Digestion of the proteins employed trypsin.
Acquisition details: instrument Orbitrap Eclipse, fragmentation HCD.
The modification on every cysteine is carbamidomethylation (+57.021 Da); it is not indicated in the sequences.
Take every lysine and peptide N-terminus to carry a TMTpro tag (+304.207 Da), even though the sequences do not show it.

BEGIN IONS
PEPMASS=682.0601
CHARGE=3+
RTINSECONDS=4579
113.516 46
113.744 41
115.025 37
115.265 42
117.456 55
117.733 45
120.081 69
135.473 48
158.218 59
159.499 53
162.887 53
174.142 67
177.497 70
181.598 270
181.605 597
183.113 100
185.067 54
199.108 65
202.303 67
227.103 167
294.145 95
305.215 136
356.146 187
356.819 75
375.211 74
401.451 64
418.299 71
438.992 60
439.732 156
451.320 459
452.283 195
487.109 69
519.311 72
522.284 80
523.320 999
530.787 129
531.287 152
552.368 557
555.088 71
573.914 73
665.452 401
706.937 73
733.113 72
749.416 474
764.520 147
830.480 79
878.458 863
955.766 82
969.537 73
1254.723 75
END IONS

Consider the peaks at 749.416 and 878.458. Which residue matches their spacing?
gap=129.042; residue=glutamate (E); residue mass=129.043

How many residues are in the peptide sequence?
It contains 13 residues.

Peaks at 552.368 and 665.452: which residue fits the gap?
The observed gap, 113.084, agrees with the residue mass of leucine or isoleucine (L/I), 113.084.

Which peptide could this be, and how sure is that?
- FAPEEISAMVLTK: 0.99

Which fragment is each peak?
mz,ion
451.32,y1
552.37,y2
665.45,y3
764.52,y4
452.28,b1
523.32,b2
749.42,b4
878.46,b5
199.11,internal PE-CO
227.10,internal PE
356.15,internal PEE
120.08,F immonium
305.22,cleaved tag

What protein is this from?
Endoplasmic reticulum chaperone BiP (Hspa5, P20029), residues 141 to 153.